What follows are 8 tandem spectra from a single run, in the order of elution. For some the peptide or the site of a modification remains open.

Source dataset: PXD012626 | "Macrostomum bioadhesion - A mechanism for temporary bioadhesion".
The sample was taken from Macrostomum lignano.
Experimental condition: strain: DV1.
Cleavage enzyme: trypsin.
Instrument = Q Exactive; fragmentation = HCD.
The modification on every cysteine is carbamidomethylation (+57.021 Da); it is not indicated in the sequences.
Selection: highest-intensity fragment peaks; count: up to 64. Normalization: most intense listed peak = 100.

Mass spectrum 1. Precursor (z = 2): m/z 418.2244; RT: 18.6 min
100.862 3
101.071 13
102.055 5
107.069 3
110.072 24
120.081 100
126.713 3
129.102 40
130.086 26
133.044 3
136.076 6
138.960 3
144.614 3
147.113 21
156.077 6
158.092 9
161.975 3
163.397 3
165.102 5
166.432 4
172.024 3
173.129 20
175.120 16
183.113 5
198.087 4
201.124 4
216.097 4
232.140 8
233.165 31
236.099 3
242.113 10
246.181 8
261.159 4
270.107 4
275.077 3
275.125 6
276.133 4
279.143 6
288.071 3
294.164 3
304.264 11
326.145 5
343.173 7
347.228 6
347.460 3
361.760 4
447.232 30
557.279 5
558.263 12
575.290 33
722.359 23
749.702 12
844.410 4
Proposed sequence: IFQSQGR
Assignment confidence: 0.95
Mods: none
Matched intensity: 53%
Bond coverage: 5 of 6
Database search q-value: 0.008
Peak identities:
100.862 3 none
101.071 13 Q immonium
102.055 5 none
107.069 3 none
110.072 24 none
120.081 100 F immonium
126.713 3 none
129.102 40 none
130.086 26 none
133.044 3 none
136.076 6 none
138.960 3 none
144.614 3 none
147.113 21 none
156.077 6 none
158.092 9 y1-NH3
161.975 3 none
163.397 3 none
165.102 5 none
166.432 4 none
172.024 3 none
173.129 20 none
175.120 16 y1
183.113 5 none
198.087 4 internal QS-H2O
201.124 4 none
216.097 4 internal QS
232.140 8 y2
233.165 31 a2
236.099 3 none
242.113 10 none
246.181 8 none
261.159 4 b2
270.107 4 none
275.077 3 none
275.125 6 none
276.133 4 internal FQ
279.143 6 y5-H2O^2
288.071 3 none
294.164 3 none
304.264 11 none
326.145 5 none
343.173 7 y3-NH3
347.228 6 none
347.460 3 none
361.760 4 none
447.232 30 y4
557.279 5 y5-H2O
558.263 12 y5-NH3
575.290 33 y5
722.359 23 y6
749.702 12 none
844.410 4 none

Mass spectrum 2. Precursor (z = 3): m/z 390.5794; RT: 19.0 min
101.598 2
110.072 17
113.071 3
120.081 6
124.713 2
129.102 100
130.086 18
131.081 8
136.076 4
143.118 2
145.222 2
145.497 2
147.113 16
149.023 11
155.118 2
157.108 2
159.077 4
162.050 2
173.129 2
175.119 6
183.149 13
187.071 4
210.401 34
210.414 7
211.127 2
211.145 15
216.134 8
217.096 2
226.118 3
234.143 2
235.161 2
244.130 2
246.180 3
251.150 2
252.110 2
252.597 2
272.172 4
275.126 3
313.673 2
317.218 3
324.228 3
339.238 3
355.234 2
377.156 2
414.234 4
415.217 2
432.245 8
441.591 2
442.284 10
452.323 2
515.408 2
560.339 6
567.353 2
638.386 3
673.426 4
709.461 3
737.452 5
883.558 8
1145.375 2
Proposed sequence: ASKPLIKDAVK
Assignment confidence: 0.99
Mods: none
Matched intensity: 52%
Bond coverage: 8 of 10
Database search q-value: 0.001
Peak identities:
101.598 2 none
110.072 17 none
113.071 3 none
120.081 6 none
124.713 2 none
129.102 100 y1-H2O
130.086 18 y1-NH3
131.081 8 a2
136.076 4 none
143.118 2 none
145.222 2 none
145.497 2 none
147.113 16 y1
149.023 11 none
155.118 2 none
157.108 2 none
159.077 4 b2
162.050 2 none
173.129 2 none
175.119 6 none
183.149 13 none
187.071 4 none
210.401 34 none
210.414 7 none
211.127 2 none
211.145 15 none
216.134 8 none
217.096 2 none
226.118 3 none
234.143 2 none
235.161 2 none
244.130 2 none
246.180 3 y2
251.150 2 none
252.110 2 none
252.597 2 none
272.172 4 none
275.126 3 none
313.673 2 none
317.218 3 y3
324.228 3 internal PLI
339.238 3 internal KPL
355.234 2 none
377.156 2 none
414.234 4 y4-H2O
415.217 2 y4-NH3
432.245 8 y4
441.591 2 none
442.284 10 y8^2
452.323 2 internal KPLI
515.408 2 none
560.339 6 y5
567.353 2 internal PLIKD
638.386 3 internal PLIKDA
673.426 4 y6
709.461 3 none
737.452 5 none
883.558 8 y8
1145.375 2 none

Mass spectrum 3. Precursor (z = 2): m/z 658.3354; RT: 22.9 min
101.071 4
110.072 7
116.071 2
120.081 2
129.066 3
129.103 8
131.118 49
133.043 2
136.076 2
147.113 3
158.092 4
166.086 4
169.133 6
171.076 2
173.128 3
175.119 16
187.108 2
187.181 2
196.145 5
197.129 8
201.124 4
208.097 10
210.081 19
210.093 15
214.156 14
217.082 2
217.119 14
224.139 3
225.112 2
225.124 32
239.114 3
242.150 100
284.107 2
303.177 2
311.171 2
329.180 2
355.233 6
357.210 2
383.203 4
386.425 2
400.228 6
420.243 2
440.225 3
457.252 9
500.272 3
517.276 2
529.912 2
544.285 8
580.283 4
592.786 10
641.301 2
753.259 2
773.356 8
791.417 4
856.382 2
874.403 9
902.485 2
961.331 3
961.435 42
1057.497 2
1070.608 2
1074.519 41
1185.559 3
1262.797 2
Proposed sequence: IQISTDNSGPQR
Assignment confidence: 0.99
Mods: none
Matched intensity: 63%
Bond coverage: 9 of 11
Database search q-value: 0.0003
Peak identities:
101.071 4 Q immonium
110.072 7 none
116.071 2 none
120.081 2 none
129.066 3 none
129.103 8 none
131.118 49 none
133.043 2 none
136.076 2 none
147.113 3 none
158.092 4 y1-NH3
166.086 4 none
169.133 6 none
171.076 2 none
173.128 3 internal IS-CO
175.119 16 y1
187.108 2 none
187.181 2 none
196.145 5 none
197.129 8 none
201.124 4 internal IS
208.097 10 none
210.081 19 none
210.093 15 none
214.156 14 a2
217.082 2 internal TD
217.119 14 none
224.139 3 b2-H2O
225.112 2 none
225.124 32 b2-NH3
239.114 3 none
242.150 100 b2
284.107 2 none
303.177 2 y2
311.171 2 internal QIS-H2O
329.180 2 internal QIS
355.233 6 b3
357.210 2 none
383.203 4 y3-NH3
386.425 2 none
400.228 6 y3
420.243 2 none
440.225 3 y4-NH3
457.252 9 y4
500.272 3 none
517.276 2 none
529.912 2 none
544.285 8 y5
580.283 4 none
592.786 10 y11-H2O^2
641.301 2 y6-NH3
753.259 2 none
773.356 8 y7
791.417 4 none
856.382 2 none
874.403 9 y8
902.485 2 none
961.331 3 none
961.435 42 y9
1057.497 2 y10-NH3
1070.608 2 none
1074.519 41 y10
1185.559 3 y11-NH3
1262.797 2 none

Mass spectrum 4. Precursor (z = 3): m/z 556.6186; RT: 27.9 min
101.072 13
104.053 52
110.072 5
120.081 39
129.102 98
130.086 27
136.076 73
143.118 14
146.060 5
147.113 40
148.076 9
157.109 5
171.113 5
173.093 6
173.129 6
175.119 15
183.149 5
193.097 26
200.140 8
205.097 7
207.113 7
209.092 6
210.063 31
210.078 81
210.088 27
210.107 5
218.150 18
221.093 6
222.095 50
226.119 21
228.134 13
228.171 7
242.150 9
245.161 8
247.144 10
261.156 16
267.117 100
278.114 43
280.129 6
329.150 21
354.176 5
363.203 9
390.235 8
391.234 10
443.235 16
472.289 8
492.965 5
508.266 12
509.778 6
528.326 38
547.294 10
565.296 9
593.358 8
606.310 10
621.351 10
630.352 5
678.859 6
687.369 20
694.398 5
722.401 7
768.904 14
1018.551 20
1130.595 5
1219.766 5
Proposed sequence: MYGGLQGLNKSETAAK
Assignment confidence: 0.99
Mods: none
Matched intensity: 50%
Bond coverage: 8 of 15
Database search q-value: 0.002
Peak identities:
101.072 13 Q immonium
104.053 52 M immonium
110.072 5 none
120.081 39 none
129.102 98 y1-H2O
130.086 27 y1-NH3
136.076 73 Y immonium
143.118 14 none
146.060 5 none
147.113 40 y1
148.076 9 none
157.109 5 none
171.113 5 none
173.093 6 none
173.129 6 none
175.119 15 none
183.149 5 none
193.097 26 none
200.140 8 y2-H2O
205.097 7 none
207.113 7 none
209.092 6 none
210.063 31 none
210.078 81 none
210.088 27 none
210.107 5 none
218.150 18 y2
221.093 6 none
222.095 50 none
226.119 21 none
228.134 13 internal GGL
228.171 7 none
242.150 9 none
245.161 8 none
247.144 10 none
261.156 16 none
267.117 100 a2
278.114 43 internal YGG
280.129 6 none
329.150 21 none
354.176 5 none
363.203 9 none
390.235 8 y4
391.234 10 none
443.235 16 none
472.289 8 none
492.965 5 none
508.266 12 none
509.778 6 y10^2
528.326 38 none
547.294 10 none
565.296 9 y11-NH3^2
593.358 8 none
606.310 10 y6
621.351 10 y12-H2O^2
630.352 5 y12^2
678.859 6 y14-NH3^2
687.369 20 y14^2
694.398 5 none
722.401 7 none
768.904 14 y15^2
1018.551 20 y10
1130.595 5 none
1219.766 5 none

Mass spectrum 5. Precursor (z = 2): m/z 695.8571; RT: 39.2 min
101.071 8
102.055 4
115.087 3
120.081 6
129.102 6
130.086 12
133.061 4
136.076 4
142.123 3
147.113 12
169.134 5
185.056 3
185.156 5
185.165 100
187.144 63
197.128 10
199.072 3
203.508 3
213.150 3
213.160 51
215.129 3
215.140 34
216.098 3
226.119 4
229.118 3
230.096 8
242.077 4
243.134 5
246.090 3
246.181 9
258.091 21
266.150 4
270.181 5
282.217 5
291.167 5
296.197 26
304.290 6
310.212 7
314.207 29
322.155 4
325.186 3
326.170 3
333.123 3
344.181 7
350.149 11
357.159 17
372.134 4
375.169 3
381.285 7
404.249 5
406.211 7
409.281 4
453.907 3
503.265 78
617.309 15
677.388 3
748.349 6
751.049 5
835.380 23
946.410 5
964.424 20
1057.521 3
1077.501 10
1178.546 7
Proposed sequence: VLTLESMNPCVK
Assignment confidence: 0.99
Mods: only the fixed ones
Matched intensity: 80%
Bond coverage: 10 of 11
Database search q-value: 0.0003
Peak identities:
101.071 8 none
102.055 4 E immonium
115.087 3 none
120.081 6 none
129.102 6 y1-H2O
130.086 12 y1-NH3
133.061 4 none
136.076 4 none
142.123 3 none
147.113 12 y1
169.134 5 none
185.056 3 none
185.156 5 none
185.165 100 a2
187.144 63 internal LT-CO
197.128 10 internal LT-H2O
199.072 3 none
203.508 3 none
213.150 3 none
213.160 51 b2
215.129 3 none
215.140 34 internal LT
216.098 3 none
226.119 4 none
229.118 3 none
230.096 8 internal PC-CO
242.077 4 none
243.134 5 internal LE
246.090 3 internal MN
246.181 9 y2
258.091 21 internal PC
266.150 4 none
270.181 5 none
282.217 5 none
291.167 5 none
296.197 26 b3-H2O
304.290 6 none
310.212 7 none
314.207 29 b3
322.155 4 none
325.186 3 none
326.170 3 internal TLE-H2O
333.123 3 internal SMN
344.181 7 internal TLE
350.149 11 none
357.159 17 internal PCV
372.134 4 internal NPC
375.169 3 none
381.285 7 none
404.249 5 none
406.211 7 y3
409.281 4 b4-H2O
453.907 3 none
503.265 78 y4
617.309 15 y5
677.388 3 none
748.349 6 y6
751.049 5 none
835.380 23 y7
946.410 5 y8-H2O
964.424 20 y8
1057.521 3 none
1077.501 10 y9
1178.546 7 y10

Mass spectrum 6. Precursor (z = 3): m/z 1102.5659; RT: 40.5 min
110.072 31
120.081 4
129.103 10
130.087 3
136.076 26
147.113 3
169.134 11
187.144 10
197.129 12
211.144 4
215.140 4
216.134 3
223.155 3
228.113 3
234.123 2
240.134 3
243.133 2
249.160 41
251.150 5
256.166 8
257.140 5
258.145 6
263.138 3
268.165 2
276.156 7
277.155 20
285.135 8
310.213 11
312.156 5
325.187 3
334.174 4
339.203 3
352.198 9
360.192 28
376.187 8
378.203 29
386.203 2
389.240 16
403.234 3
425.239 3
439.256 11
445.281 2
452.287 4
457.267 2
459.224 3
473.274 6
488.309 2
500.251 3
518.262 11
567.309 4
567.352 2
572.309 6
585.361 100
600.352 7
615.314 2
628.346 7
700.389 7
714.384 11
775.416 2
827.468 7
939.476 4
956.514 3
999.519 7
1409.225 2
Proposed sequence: YITIHFNTDSSRPFAIEVSKPINRDEQK
Assignment confidence: 0.60
Peak identities:
110.072 31 H immonium
120.081 4 F immonium
129.103 10 y1-H2O
130.087 3 y1-NH3
136.076 26 Y immonium
147.113 3 y1
169.134 11 none
187.144 10 none
197.129 12 none
211.144 4 none
215.140 4 none
216.134 3 none
223.155 3 none
228.113 3 none
234.123 2 none
240.134 3 none
243.133 2 none
249.160 41 a2
251.150 5 none
256.166 8 none
257.140 5 none
258.145 6 y2-NH3
263.138 3 none
268.165 2 none
276.156 7 none
277.155 20 b2
285.135 8 none
310.213 11 none
312.156 5 none
325.187 3 internal PIN
334.174 4 none
339.203 3 none
352.198 9 internal TIH
360.192 28 b3-H2O
376.187 8 none
378.203 29 b3
386.203 2 y3-H2O
389.240 16 none
403.234 3 none
425.239 3 none
439.256 11 none
445.281 2 none
452.287 4 none
457.267 2 none
459.224 3 none
473.274 6 b4-H2O
488.309 2 none
500.251 3 none
518.262 11 none
567.309 4 none
567.352 2 none
572.309 6 none
585.361 100 none
600.352 7 a5
615.314 2 none
628.346 7 b5
700.389 7 none
714.384 11 none
775.416 2 b6
827.468 7 none
939.476 4 none
956.514 3 none
999.519 7 y8
1409.225 2 none

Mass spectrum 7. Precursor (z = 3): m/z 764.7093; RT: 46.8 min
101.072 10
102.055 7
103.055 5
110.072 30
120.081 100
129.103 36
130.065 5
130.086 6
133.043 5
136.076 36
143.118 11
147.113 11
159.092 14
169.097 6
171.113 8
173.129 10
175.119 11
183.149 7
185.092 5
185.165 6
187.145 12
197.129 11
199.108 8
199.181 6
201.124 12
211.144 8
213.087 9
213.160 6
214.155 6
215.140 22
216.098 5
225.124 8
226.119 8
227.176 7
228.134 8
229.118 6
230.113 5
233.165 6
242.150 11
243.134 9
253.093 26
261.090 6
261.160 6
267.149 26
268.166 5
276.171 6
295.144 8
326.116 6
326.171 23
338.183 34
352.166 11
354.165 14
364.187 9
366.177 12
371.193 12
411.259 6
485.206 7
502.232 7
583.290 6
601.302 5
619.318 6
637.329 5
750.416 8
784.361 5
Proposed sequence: FFGITQNKCYCGNDLLTLK
Assignment confidence: 0.60
Peak identities:
101.072 10 Q immonium
102.055 7 none
103.055 5 none
110.072 30 none
120.081 100 F immonium
129.103 36 y1-H2O
130.065 5 none
130.086 6 y1-NH3
133.043 5 C(cam) immonium
136.076 36 Y immonium
143.118 11 none
147.113 11 y1
159.092 14 none
169.097 6 none
171.113 8 none
173.129 10 none
175.119 11 none
183.149 7 none
185.092 5 none
185.165 6 none
187.145 12 none
197.129 11 none
199.108 8 none
199.181 6 none
201.124 12 none
211.144 8 none
213.087 9 none
213.160 6 none
214.155 6 none
215.140 22 none
216.098 5 none
225.124 8 none
226.119 8 none
227.176 7 none
228.134 8 none
229.118 6 none
230.113 5 none
233.165 6 none
242.150 11 none
243.134 9 none
253.093 26 none
261.090 6 none
261.160 6 none
267.149 26 a2
268.166 5 none
276.171 6 none
295.144 8 b2
326.116 6 none
326.171 23 none
338.183 34 none
352.166 11 b3
354.165 14 none
364.187 9 none
366.177 12 none
371.193 12 none
411.259 6 none
485.206 7 none
502.232 7 none
583.290 6 none
601.302 5 none
619.318 6 none
637.329 5 none
750.416 8 none
784.361 5 none

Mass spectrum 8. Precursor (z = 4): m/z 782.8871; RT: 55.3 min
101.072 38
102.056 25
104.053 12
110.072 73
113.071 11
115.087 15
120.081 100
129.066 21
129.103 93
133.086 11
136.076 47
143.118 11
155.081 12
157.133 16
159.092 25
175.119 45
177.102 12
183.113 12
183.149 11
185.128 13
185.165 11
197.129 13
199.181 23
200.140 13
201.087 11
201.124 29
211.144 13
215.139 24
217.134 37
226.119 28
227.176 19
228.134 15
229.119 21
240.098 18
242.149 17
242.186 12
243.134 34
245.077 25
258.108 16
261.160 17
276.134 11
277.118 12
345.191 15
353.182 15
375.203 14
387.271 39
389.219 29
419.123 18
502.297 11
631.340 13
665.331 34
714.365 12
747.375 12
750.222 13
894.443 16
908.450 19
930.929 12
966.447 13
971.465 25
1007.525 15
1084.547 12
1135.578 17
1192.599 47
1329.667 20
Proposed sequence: LKDEEVEQLLAGMDDIHGNINYEDLVR
Assignment confidence: 0.99
Mods: none
Matched intensity: 39%
Bond coverage: 14 of 26
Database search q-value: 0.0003
Peak identities:
101.072 38 Q immonium
102.056 25 E immonium
104.053 12 M immonium
110.072 73 H immonium
113.071 11 none
115.087 15 none
120.081 100 none
129.066 21 none
129.103 93 none
133.086 11 none
136.076 47 Y immonium
143.118 11 none
155.081 12 none
157.133 16 none
159.092 25 none
175.119 45 y1
177.102 12 none
183.113 12 none
183.149 11 none
185.128 13 none
185.165 11 none
197.129 13 none
199.181 23 none
200.140 13 none
201.087 11 none
201.124 29 none
211.144 13 none
215.139 24 none
217.134 37 none
226.119 28 none
227.176 19 none
228.134 15 none
229.119 21 none
240.098 18 none
242.149 17 internal LAG
242.186 12 b2
243.134 34 none
245.077 25 none
258.108 16 none
261.160 17 none
276.134 11 none
277.118 12 none
345.191 15 none
353.182 15 none
375.203 14 none
387.271 39 y3
389.219 29 none
419.123 18 internal GMDD
502.297 11 y4
631.340 13 y5
665.331 34 y11^2
714.365 12 b6
747.375 12 none
750.222 13 none
894.443 16 none
908.450 19 y7
930.929 12 y16^2
966.447 13 y17^2
971.465 25 b8
1007.525 15 none
1084.547 12 b9
1135.578 17 y9
1192.599 47 y10
1329.667 20 y11